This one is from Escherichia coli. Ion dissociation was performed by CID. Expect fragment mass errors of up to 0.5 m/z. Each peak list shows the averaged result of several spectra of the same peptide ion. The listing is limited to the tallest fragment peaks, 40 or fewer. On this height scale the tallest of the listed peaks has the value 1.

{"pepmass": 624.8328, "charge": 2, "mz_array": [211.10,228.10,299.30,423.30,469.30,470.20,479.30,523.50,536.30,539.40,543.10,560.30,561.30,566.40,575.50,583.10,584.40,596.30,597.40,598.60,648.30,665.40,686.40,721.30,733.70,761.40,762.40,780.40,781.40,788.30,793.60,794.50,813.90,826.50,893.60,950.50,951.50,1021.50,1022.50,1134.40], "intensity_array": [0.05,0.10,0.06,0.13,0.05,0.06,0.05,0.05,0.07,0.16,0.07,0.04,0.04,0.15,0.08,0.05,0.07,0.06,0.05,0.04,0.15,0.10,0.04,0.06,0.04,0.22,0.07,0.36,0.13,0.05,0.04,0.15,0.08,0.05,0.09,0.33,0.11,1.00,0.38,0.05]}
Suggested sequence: VQAGLDEIFTR
Estimated probability: 99%
Cleavages seen: 8 of 10
Source protein: Uncharacterized protein YbhP (ybhP, P0AAW1)
Residues: 189-199
Taxon: Escherichia coli
Residues whose order the peaks leave open: F9-R11
Peak annotations: 211.10 = b2-NH3; 228.10 = b2; 299.30 = b3; 423.30 = y3; 469.30 = b5; 536.30 = y4; 566.40 = b6-H2O or y10-H2O++; 575.50 = y10++; 584.40 = b6; 648.30 = y5-NH3; 665.40 = y5; 780.40 = y6; 781.40 = y6 M+1; 826.50 = b8; 893.60 = y7; 950.50 = y8; 951.50 = y8 M+1; 1021.50 = y9; 1022.50 = y9 M+1